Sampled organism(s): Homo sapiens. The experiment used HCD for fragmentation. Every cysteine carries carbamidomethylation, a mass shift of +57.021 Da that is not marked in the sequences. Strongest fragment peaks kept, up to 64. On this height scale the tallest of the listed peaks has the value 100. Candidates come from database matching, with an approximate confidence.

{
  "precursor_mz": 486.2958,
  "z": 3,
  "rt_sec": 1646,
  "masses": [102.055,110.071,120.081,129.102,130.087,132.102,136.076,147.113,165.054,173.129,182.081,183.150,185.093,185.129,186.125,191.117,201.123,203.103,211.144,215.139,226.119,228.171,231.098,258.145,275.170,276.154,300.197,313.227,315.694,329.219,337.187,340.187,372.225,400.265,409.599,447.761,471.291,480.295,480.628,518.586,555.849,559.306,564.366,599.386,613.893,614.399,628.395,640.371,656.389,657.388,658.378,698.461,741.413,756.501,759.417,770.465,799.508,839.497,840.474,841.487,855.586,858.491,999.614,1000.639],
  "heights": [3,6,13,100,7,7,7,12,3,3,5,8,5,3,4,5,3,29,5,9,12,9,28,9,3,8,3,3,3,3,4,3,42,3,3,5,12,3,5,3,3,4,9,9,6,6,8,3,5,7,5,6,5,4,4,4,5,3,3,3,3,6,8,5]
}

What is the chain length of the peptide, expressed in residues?
13 residues long.

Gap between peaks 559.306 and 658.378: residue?
Delta = 99.072; match: valine (V) (residue mass 99.068).

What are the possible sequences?
1. TEVKTVTVKVPQK (confident, 99%)

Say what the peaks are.
ion	m/z
y1	147.113
y2	275.170
y3	372.225
y4	471.291
y5	599.386
y5²⁺	300.197
y6	698.461
y7	799.508
y9	999.614
y10²⁺	564.366
y11²⁺	613.893
y11³⁺	409.599
b2	231.098
b5	559.306
b6	658.378
b7	759.417
b8	858.491
y1-H2O	129.102
y1-NH3	130.087
y2-NH3	258.145
y10-NH3²⁺	555.849
b6-H2O	640.371
b7-H2O	741.413
b8-H2O	840.474
a2	203.103
precursor-H2O³⁺	480.295
precursor-NH3³⁺	480.628
internal TV-CO	173.129
internal TV	201.123
internal PQ	226.119
internal VK	228.171
internal VKT	329.219
imm(E)	102.055
y11²⁺ iso1	614.399